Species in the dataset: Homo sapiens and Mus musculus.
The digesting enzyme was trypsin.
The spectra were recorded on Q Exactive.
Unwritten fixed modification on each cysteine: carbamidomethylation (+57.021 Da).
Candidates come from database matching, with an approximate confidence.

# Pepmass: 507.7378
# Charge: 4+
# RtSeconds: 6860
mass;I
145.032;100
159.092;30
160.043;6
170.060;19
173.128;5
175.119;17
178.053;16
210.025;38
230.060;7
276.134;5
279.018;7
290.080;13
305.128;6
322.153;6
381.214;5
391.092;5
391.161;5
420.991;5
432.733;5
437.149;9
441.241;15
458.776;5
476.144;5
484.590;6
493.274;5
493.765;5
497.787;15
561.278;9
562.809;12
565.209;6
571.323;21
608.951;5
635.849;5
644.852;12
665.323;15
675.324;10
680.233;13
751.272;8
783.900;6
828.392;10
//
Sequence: WCDDYFFIAHRGERR - confident, 99%
Modified residues: only the fixed ones
Explained intensity: 33%
Bond coverage: 8 of 14
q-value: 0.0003
From protein: Oxygen-dependent coproporphyrinogen-III oxidase, mitochondrial (CPOX, P36551)
Protein's organism: Homo sapiens
Neutral mass: 2026.922 Da
Fragment ions: 159.092 is immonium W | 175.119 is y1 | 381.214 is y9(3+) | 391.092 is internal-CDD | 432.733 is y7-NH3(2+) | 441.241 is y7(2+) | 484.590 is y11(3+) | 497.787 is y8(2+) | 561.278 is y13(3+) | 562.809 is y9-NH3(2+) | 571.323 is y9(2+) | 635.849 is y10-H2O(2+) | 644.852 is y10(2+) | 783.900 is y12(2+)